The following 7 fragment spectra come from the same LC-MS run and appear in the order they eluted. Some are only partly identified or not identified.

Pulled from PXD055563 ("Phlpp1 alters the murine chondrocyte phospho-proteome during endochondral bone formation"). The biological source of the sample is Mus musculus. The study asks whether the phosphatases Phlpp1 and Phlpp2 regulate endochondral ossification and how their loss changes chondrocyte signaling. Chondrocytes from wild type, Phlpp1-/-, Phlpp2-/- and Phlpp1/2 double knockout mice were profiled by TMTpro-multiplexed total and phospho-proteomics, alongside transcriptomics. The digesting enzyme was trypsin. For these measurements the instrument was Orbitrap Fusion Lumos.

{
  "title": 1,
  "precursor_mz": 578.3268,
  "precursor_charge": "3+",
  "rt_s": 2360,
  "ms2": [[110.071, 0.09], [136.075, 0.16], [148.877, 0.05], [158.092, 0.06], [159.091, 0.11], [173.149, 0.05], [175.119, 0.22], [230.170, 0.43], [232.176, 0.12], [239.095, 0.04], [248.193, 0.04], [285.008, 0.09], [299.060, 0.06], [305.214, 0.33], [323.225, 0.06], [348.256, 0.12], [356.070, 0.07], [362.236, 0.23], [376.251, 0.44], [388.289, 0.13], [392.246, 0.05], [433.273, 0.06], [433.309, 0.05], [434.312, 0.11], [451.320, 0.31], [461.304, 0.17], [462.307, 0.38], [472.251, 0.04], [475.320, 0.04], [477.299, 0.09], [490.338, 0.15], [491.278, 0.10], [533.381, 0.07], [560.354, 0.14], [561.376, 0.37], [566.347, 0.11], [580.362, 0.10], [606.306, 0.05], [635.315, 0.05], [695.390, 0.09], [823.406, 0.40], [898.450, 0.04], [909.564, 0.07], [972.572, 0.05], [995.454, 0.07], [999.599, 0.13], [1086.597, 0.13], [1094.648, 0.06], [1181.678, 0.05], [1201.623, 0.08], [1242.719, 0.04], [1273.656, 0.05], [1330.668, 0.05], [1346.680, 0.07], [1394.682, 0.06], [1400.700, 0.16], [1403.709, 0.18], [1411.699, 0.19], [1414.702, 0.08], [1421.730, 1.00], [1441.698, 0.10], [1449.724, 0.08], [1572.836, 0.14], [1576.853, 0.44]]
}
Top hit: [TMTpro]-K[TMTpro]GDANSYNVR via the M+1 peak
Conf.: more likely than not
Other possibilities: -
Precursor neutral mass: 1731.959 Da (M+1 peak)
Marked peaks:
| m/z | ion |
|---|---|
| 136.075 | imm. Y |
| 158.092 | y1-NH3 |
| 175.119 | y1 |
| 305.214 | tag ion |
| 823.406 | y7 |
| 909.564 | b3 |
| 995.454 | y9 |
| 1094.648 | b5 |
| 1181.678 | b6 |

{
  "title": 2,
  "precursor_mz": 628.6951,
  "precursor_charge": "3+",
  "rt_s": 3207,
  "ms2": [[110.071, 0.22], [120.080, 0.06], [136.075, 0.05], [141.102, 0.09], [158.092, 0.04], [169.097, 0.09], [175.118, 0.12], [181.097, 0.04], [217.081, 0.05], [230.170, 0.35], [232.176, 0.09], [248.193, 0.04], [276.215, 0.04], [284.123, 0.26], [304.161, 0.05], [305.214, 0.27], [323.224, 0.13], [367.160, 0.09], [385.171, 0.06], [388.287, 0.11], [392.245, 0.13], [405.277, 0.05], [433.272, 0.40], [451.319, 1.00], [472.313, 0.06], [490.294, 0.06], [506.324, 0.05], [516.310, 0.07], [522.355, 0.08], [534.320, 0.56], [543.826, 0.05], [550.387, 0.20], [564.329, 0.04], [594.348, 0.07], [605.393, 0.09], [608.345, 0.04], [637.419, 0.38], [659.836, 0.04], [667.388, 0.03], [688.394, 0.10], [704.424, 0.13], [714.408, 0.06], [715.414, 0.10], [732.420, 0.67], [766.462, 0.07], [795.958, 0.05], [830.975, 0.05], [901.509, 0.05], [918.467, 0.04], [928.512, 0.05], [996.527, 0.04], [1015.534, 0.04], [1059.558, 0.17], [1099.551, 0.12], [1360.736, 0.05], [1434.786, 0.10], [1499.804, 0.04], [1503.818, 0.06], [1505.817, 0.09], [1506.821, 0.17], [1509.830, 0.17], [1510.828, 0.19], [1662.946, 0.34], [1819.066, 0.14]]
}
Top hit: [TMTpro]-QTPTPADTESVK[TMTpro] via the M+2 peak
Conf.: highly likely
Other possibilities: -
Species: Mus musculus
Precursor neutral mass: 1883.063 Da (M+2 peak)
Marked peaks:
| m/z | ion |
|---|---|
| 141.102 | internal PA-CO |
| 169.097 | internal PA |
| 217.081 | internal DT |
| 284.123 | internal PAD |
| 305.214 | tag ion |
| 385.171 | internal TPAD |
| 405.277 | a1 |
| 433.272 | b1 |
| 451.319 | y1 |
| 506.324 | a2 |
| 516.310 | b2-H2O |
| 534.320 | b2 |
| 550.387 | y2 |
| 637.419 | y3 |
| 704.424 | a4 |
| 714.408 | b4-H2O |
| 715.414 | b4-H2O M+1 |
| 732.420 | b4 |
| 766.462 | y4 |
| 1015.534 | b7 |
| 1099.551 | b8-NH3 |

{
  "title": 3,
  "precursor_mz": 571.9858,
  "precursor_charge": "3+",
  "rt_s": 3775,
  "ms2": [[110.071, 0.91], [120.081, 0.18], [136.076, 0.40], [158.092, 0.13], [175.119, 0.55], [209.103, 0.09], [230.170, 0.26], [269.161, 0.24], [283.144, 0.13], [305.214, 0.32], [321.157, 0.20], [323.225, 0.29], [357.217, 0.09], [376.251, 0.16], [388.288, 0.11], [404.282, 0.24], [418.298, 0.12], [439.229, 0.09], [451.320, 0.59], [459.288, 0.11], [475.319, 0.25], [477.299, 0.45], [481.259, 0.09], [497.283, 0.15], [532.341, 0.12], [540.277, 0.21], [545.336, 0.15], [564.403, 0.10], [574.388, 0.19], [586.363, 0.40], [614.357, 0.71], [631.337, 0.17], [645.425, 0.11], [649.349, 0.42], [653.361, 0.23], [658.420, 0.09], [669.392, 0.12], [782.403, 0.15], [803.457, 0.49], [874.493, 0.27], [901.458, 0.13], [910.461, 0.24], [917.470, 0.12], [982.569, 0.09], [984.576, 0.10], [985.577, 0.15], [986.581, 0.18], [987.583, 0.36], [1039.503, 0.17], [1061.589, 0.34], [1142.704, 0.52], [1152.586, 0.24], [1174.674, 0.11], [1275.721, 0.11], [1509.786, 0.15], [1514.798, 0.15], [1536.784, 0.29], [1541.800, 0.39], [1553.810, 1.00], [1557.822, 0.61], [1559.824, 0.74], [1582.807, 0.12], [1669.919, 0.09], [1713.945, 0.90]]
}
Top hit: [TMTpro]-TRLEQEITTYR
Conf.: more likely than not
Other possibilities: -
Precursor neutral mass: 1712.936 Da
Marked peaks:
| m/z | ion |
|---|---|
| 136.076 | imm. Y |
| 158.092 | y1-NH3 |
| 175.119 | y1 |
| 305.214 | tag ion |
| 321.157 | y2-NH3 |
| 439.229 | y3 |
| 540.277 | y4 |
| 545.336 | b2-NH3 |
| 653.361 | y5 |
| 658.420 | b3-NH3 |
| 782.403 | y6 |
| 910.461 | y7 |
| 1039.503 | y8 |
| 1061.589 | b6 |
| 1152.586 | y9 |
| 1174.674 | b7 |
| 1275.721 | b8 |
| 1713.945 | p |

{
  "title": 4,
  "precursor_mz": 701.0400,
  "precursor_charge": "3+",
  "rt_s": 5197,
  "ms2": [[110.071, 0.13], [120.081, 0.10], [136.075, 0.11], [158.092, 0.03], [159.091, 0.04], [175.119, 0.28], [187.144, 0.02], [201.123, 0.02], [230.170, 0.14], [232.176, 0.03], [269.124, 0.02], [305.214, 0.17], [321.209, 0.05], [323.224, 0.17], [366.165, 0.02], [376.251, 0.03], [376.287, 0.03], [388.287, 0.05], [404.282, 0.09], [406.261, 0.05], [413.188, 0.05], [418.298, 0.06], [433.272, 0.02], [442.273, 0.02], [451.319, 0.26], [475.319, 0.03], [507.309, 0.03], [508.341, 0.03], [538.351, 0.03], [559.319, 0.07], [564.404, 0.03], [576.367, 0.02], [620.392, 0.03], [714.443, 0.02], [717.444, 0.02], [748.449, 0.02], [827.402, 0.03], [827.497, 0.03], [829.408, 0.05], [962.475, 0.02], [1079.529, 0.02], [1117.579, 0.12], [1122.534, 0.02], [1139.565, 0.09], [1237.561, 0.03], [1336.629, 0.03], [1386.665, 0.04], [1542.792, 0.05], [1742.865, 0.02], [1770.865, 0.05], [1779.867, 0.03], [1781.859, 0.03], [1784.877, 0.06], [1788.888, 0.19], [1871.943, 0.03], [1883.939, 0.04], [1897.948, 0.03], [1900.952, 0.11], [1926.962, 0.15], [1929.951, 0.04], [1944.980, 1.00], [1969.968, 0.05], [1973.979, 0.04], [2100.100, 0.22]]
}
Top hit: [TMTpro]-TTLQVDTLNTELAAER + a sodium ion in place of a proton (+21.982 Da) (site open)
Conf.: about even
Other possibilities: -
Precursor neutral mass: 2100.098 Da
Marked peaks:
| m/z | ion |
|---|---|
| 158.092 | y1-NH3 |
| 175.119 | y1 |
| 305.214 | tag ion |
| 406.261 | b1 |
| 507.309 | b2 |
| 559.319 | y5 |
| 620.392 | b3 |
| 748.449 | b4 |
| 1117.579 | y10 |
| 1237.561 | y11-NH3 |
| 1336.629 | y12-NH3 |
| 1542.792 | b11 |

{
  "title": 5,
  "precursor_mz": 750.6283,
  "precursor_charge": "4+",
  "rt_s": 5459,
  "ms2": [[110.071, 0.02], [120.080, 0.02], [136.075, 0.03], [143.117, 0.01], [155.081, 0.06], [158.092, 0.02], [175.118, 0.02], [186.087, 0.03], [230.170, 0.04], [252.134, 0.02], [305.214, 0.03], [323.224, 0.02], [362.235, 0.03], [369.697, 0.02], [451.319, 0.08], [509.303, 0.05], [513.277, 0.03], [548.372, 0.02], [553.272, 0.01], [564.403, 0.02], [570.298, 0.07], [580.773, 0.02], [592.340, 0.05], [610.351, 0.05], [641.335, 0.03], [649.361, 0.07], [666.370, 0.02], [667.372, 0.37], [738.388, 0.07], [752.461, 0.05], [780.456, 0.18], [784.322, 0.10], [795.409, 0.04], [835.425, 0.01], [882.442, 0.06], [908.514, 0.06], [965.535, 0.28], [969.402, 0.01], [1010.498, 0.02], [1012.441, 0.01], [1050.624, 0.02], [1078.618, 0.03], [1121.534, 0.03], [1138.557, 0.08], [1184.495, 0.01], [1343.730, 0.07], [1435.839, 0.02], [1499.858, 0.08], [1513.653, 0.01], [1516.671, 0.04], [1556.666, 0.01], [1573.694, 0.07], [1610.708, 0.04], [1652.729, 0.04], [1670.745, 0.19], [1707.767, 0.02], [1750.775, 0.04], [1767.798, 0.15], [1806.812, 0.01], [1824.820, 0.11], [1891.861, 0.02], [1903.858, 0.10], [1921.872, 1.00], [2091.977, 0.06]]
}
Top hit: [TMTpro]-GFTGLQGLPGPPGPSGDQGASGPAGPSGPR plus a sodium ion in place of a proton (+21.982 Da), site not determined
Conf.: highly likely
Other possibilities: -
Species: Mus musculus
Precursor neutral mass: 2998.484 Da
Marked peaks:
| m/z | ion |
|---|---|
| 120.080 | imm. F |
| 155.081 | internal PG |
| 158.092 | y1-NH3 |
| 175.118 | y1 |
| 186.087 | internal QG |
| 252.134 | internal PGP |
| 305.214 | tag ion |
| 362.235 | b1 |
| 369.697 | y8²⁺ |
| 509.303 | b2 |
| 513.277 | y5 |
| 553.272 | y6-NH3 |
| 570.298 | y6 |
| 592.340 | b3-H2O |
| 610.351 | b3 |
| 641.335 | y7 |
| 649.361 | b4-H2O |
| 667.372 | b4 |
| 738.388 | y8 |
| 752.461 | a5 |
| 780.456 | b5 |
| 795.409 | y9 |
| 882.442 | y10 |
| 908.514 | b6 |
| 965.535 | b7 |
| 1010.498 | y12 |
| 1050.624 | a8 |
| 1078.618 | b8 |
| 1121.534 | y13-NH3 |
| 1138.557 | y13 |
| 1516.671 | y17 |
| 1556.666 | y18-NH3 |
| 1573.694 | y18 |
| 1652.729 | y19-H2O |
| 1670.745 | y19 |
| 1750.775 | y20-NH3 |
| 1767.798 | y20 |
| 1806.812 | y21-H2O |
| 1824.820 | y21 |
| 1903.858 | y22-H2O |
| 1921.872 | y22 |
| 2091.977 | y24 |

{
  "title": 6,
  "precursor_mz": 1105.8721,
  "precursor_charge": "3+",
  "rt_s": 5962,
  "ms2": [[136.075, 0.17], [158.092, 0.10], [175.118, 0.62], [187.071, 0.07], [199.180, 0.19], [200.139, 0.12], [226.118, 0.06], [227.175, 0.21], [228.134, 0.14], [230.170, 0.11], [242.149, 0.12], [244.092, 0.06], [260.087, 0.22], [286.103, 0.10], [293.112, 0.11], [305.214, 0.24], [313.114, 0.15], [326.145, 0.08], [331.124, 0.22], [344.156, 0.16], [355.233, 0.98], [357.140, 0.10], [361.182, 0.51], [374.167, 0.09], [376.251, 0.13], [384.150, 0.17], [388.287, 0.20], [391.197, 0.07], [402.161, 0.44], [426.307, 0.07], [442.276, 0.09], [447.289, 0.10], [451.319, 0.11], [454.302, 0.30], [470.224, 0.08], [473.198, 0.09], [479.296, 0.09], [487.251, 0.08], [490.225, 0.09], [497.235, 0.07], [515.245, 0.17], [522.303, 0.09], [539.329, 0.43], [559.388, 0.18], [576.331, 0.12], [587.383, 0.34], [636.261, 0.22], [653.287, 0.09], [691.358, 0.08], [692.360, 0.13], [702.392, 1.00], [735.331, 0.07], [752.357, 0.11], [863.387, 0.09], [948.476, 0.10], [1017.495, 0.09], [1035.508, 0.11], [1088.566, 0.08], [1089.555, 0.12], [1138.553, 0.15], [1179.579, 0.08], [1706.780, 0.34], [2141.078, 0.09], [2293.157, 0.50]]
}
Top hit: SGDAAIVDMVP[Oxidation]GK[TMTpro]PMC[Carbamidomethyl]VESFSDYPPLGR
Conf.: about even
Other possibilities: SGDAAIVDMVPGK[TMTpro]PM[Oxidation]C[Carbamidomethyl]VESFSDYPPLGR, less likely; SGDAAIVDM[Oxidation]VPGK[TMTpro]PMC[Carbamidomethyl]VESFSDYPPLGR, less likely
The site of the modification is ambiguous.
Species: Mus musculus
Precursor neutral mass: 3314.594 Da
Marked peaks (first sequence):
| m/z | ion |
|---|---|
| 136.075 | imm. Y |
| 158.092 | y1-NH3 |
| 175.118 | y1 |
| 244.092 | internal GDA |
| 260.087 | b3 |
| 305.214 | tag ion |
| 313.114 | b4-H2O |
| 331.124 | b4 |
| 355.233 | internal AAIV |
| 374.167 | a5 |
| 384.150 | b5-H2O |
| 402.161 | b5 |
| 442.276 | y4 |
| 473.198 | internal DYPP |
| 487.251 | a6 |
| 497.235 | b6-H2O |
| 515.245 | b6 |
| 522.303 | y5-NH3 |
| 539.329 | y5 |
| 587.383 | internal GK[TMTpro]P |
| 702.392 | y6 |
| 1138.553 | y10 |

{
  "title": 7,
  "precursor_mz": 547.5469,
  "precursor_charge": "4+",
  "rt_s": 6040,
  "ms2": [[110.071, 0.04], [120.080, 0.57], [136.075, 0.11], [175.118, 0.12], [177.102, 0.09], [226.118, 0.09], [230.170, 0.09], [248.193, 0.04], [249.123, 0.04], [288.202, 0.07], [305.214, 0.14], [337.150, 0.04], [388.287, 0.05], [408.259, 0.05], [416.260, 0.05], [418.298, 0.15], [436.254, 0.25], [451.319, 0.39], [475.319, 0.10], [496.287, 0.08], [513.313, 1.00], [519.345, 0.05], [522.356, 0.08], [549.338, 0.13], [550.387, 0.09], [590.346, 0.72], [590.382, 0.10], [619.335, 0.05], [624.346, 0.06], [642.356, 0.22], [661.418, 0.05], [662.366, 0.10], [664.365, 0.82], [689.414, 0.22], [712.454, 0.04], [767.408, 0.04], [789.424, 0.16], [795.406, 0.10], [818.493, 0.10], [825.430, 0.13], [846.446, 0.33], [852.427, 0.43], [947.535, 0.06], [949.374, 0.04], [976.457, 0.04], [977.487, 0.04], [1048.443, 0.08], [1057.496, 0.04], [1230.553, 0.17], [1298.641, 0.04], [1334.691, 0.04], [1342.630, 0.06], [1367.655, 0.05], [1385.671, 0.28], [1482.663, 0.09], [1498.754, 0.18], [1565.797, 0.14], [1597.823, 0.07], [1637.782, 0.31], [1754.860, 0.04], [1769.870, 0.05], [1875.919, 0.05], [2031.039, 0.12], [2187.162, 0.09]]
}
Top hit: [TMTpro]-LGDVISIQPC[Carbamidomethyl]PDVK[TMTpro] + a calcium ion in place of two protons (+37.947 Da) (site open)
Conf.: highly likely
Other possibilities: -
Species: Mus musculus
Precursor neutral mass: 2186.158 Da
Marked peaks:
| m/z | ion |
|---|---|
| 305.214 | tag ion |
| 418.298 | b1 |
| 451.319 | y1 |
| 475.319 | b2 |
| 550.387 | y2 |
| 590.346 | b3 |
| 661.418 | a4 |
| 689.414 | b4 |
| 1057.496 | y6 |
| 1298.641 | y8 |
| 1367.655 | y9-H2O |
| 1385.671 | y9 |
| 1498.754 | y10 |
| 1597.823 | y11 |
| 1637.782 | b12 |
| 1769.870 | y13 |
| 2187.162 | p |